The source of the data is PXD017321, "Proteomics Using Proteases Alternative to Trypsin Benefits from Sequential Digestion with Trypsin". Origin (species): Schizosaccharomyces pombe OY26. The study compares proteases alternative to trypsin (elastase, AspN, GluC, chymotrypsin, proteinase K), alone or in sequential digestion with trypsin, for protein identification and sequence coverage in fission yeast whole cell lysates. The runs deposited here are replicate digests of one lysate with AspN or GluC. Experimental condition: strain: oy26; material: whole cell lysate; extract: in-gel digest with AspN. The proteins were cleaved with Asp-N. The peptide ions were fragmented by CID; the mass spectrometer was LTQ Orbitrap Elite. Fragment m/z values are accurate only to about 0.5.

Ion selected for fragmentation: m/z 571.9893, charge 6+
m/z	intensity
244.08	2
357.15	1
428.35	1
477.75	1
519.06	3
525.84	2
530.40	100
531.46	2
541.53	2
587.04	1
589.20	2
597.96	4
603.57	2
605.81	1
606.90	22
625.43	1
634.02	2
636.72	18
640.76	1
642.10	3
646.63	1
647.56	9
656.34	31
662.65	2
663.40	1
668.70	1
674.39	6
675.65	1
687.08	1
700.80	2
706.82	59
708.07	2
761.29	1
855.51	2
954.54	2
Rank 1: DQIVKRELATGVPIVYHLDKDGKYVSKELI
ID confidence: 90%
Other contenders: none
Mods: none | Theoretical neutral mass: 3425.8922 Da | Mass error: -0.0 ppm | Explained intensity: 42% | Bond coverage: 6 of 29 | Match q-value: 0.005 | Species: Schizosaccharomyces pombe | Observed mass: 3425.892 Da | Order not shown by the fragments: D1-Q2, I3-V12, Y16-D21, G22-I30
Fragment assignments:
706.82: y18^3
656.34: b12^2
636.72: y16^3
674.39: y17^3
519.06: y9^2
603.57: y15^3
244.08: b2